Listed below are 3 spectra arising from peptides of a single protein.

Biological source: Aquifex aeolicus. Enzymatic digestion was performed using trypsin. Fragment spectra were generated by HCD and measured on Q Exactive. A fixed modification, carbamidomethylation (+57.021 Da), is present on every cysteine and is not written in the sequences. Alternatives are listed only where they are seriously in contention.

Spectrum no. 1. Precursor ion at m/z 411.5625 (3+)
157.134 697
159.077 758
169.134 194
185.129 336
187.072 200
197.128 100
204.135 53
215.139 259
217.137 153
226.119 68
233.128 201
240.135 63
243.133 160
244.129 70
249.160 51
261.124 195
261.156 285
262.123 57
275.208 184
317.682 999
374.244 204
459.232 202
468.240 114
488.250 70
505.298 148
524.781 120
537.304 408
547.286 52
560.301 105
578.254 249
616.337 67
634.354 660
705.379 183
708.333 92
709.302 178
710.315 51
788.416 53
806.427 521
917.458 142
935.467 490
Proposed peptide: LAIETAETEKK
Confidence: 99%
Competing matches: none found
Annotation:
157.13  a2
806.43  y7
935.47  y8
185.13  b2
459.23  y8-H2O(2+)
275.21  y2
705.38  y6
505.30  y4
917.46  y8-H2O
524.78  y9(2+)
468.24  y8(2+)
560.30  y10(2+)
616.34  y5-H2O
788.42  y7-H2O

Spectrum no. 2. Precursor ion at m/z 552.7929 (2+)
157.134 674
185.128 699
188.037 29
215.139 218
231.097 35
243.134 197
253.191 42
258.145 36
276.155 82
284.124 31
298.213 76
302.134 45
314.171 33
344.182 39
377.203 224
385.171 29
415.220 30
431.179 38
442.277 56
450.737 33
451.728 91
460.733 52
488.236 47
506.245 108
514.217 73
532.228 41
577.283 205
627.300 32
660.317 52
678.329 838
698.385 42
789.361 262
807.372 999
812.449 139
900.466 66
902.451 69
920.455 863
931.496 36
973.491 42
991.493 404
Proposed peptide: LAIETAETEK
Confidence: 99%
Competing matches: none found
Annotation:
807.37  y7
920.46  y8
678.33  y6
185.13  b2
157.13  a2
991.49  y9
789.36  y7-H2O
377.20  y3
215.14  internal IE-CO
577.28  y5
243.13  internal IE
506.25  y4
451.73  y8-H2O(2+)
276.16  y2
298.21  b3
902.45  y8-H2O
460.73  y8(2+)
660.32  y6-H2O
488.24  y4-H2O
302.13  internal ETA
973.49  y9-H2O
344.18  internal IET
431.18  internal ETAE
258.15  y2-H2O
231.10  internal ET
314.17  internal AIE
284.12  internal ETA-H2O
415.22  internal AIET

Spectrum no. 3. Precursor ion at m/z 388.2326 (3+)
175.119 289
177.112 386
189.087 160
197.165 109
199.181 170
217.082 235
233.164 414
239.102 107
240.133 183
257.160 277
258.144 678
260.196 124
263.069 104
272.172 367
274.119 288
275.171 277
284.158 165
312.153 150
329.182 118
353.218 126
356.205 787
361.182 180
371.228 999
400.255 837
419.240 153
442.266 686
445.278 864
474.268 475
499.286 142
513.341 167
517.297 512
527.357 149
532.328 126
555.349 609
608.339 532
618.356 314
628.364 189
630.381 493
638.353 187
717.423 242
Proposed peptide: KELALYGIQK
Confidence: 99%
Competing matches: none found
Annotation:
371.23  b3
445.28  y4
442.27  b4
258.14  b2
555.35  b5
608.34  y5
177.11  b3-H2O(2+)
275.17  y2
257.16  y2-H2O
240.13  b2-H2O
527.36  a5
353.22  b3-H2O

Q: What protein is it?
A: ATP synthase subunit b (atpF, O67526).

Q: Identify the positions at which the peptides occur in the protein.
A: LAIETAETEK (100-109), LAIETAETEKK (100-110), KELALYGIQK (140-149).

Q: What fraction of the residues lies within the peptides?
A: 21 of 185 residues (11%).